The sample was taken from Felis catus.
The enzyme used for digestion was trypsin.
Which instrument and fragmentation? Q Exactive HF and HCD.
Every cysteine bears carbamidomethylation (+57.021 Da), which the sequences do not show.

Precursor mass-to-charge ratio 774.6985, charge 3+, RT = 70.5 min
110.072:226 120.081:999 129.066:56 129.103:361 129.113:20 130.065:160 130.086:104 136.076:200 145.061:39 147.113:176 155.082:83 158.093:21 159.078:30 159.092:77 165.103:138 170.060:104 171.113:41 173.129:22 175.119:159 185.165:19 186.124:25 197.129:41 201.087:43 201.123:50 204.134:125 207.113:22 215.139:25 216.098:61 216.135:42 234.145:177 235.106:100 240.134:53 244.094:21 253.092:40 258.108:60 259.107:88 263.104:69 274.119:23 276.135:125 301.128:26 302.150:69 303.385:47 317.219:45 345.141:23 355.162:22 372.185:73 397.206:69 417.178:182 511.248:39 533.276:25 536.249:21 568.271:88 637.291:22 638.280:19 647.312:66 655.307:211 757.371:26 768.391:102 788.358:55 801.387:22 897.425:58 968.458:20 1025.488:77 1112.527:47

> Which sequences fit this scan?
FQKENPGFDFSGAEISGNYSK
Est. probability: 99%

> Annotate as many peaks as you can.
147.113,y1
234.145,y2
397.206,y3
511.248,y4
568.271,y5
655.307,y6
768.391,y7
897.425,y8
968.458,y9
1025.488,y10
1112.527,y11
276.135,b2
533.276,b4
647.312,b5
801.387,b7
129.103,y1-H2O
130.086,y1-NH3
216.135,y2-H2O
637.291,y6-H2O
638.280,y6-NH3
259.107,b2-NH3
129.066,internal GA
145.061,internal SG
155.082,internal PG
173.129,internal IS-CO
201.087,internal AE
201.123,internal IS
207.113,internal FS-CO
216.098,internal SGA
235.106,internal FS
244.094,internal EN
258.108,internal GAE
263.104,internal FD
302.150,internal PGF
345.141,internal SGAE
372.185,internal KEN
417.178,internal PGFD
120.081,Imm-F
136.076,Imm-Y

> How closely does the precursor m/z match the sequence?
Calculated m/z: 774.6940; error: +5.9 ppm.